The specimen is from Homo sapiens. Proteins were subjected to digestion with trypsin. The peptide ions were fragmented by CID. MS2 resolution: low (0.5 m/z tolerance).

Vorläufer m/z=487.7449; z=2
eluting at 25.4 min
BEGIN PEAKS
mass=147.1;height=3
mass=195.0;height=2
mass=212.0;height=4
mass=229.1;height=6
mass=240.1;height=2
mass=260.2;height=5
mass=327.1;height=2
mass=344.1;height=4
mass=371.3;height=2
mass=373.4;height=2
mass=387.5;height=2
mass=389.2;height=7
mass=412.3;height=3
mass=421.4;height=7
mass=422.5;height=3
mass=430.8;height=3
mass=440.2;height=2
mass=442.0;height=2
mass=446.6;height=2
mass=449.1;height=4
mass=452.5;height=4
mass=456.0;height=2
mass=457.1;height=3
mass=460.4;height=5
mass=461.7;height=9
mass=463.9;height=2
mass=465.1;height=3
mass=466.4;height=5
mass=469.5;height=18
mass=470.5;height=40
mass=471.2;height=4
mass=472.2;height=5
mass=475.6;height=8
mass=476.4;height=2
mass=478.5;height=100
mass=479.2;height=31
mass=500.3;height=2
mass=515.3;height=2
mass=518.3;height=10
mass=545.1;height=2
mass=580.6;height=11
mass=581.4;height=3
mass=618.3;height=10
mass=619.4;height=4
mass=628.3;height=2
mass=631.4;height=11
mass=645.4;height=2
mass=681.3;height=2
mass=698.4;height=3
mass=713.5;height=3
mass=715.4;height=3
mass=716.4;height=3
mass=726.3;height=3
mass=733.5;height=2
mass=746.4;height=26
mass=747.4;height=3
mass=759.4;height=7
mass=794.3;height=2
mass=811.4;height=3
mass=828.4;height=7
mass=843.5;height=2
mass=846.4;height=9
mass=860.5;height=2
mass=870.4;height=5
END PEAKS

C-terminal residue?
Lysine (K).

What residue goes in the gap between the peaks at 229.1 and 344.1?
The two peaks differ by 115.0; this matches aspartate (D), residue mass 115.0.

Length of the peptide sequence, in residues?
A total of 8 residues.

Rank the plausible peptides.
NNDLEELK (0.99)

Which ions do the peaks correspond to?
y1 (147.1); y2 (260.2); y3 (389.2); y4 (518.3); y5 (631.4); y6 (746.4); y7 (860.5); y7^2+ (430.8); b2 (229.1); b3 (344.1); b6 (715.4); b7 (828.4); y3-H2O (371.3); y4-H2O (500.3); b2-NH3 (212.0); b3-NH3 (327.1); b7-NH3 (811.4); p-H2O^2+ (478.5); y6 isotope (747.4)

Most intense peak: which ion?
m/z: 478.5 | Ion: p-H2O^2+ | Description: the whole peptide after loss of water

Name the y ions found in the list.
y1, y2, y3, y4, y5, y6 and y7.